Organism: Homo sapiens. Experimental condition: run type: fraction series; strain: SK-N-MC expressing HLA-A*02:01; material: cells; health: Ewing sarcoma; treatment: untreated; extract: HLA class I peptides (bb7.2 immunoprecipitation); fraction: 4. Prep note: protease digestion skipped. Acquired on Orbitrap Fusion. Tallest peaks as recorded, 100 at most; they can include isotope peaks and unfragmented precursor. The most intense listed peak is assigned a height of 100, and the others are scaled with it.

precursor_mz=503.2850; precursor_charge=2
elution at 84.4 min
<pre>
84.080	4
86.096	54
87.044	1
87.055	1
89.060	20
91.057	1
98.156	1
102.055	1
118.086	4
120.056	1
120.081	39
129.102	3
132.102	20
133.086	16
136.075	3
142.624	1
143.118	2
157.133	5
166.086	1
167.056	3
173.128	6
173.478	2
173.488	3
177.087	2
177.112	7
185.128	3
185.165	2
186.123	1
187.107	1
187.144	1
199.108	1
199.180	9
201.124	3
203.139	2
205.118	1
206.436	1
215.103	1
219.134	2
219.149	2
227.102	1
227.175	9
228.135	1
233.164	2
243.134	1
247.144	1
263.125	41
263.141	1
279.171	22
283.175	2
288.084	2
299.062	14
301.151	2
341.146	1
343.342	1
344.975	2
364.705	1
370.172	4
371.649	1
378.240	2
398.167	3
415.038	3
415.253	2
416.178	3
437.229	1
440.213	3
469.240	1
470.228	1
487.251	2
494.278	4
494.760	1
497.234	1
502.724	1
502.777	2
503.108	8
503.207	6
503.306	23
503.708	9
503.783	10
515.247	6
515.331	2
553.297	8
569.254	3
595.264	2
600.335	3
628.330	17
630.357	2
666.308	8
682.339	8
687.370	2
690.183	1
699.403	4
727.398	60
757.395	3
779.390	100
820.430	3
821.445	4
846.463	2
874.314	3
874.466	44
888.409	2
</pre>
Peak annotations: 84.08 [immonium K-NH3]; 86.10 [immonium L/I]; 120.08 [immonium F]; 132.10 [y1]; 186.12 [b2]; 187.11 [internal DV-CO]; 215.10 [internal DV]; 219.15 [internal VF-CO]; 247.14 [internal VF]; 279.17 [y2]; 288.08 [internal GDD]; 301.15 [b3]; 378.24 [y3]; 398.17 [b4-H2O]; 416.18 [b4]; 487.25 [a5]; 494.28 [parent-H2O^2]; 497.23 [b5-H2O]; 515.25 [b5]; 600.34 [a6]; 628.33 [b6]; 699.40 [a7]; 727.40 [b7]; 874.47 [b8]
Matches:
1. KGDDVIVFL (prob. 99%)
Mass error: +1.2 ppm | Explained intensity: 42% | Protein: Heparan-sulfate 6-O-sulfotransferase 1 (HS6ST1, O60243) | Location: 84-92 | Neutral mass: 1004.555 Da | Stretches of unproven order: K1-G2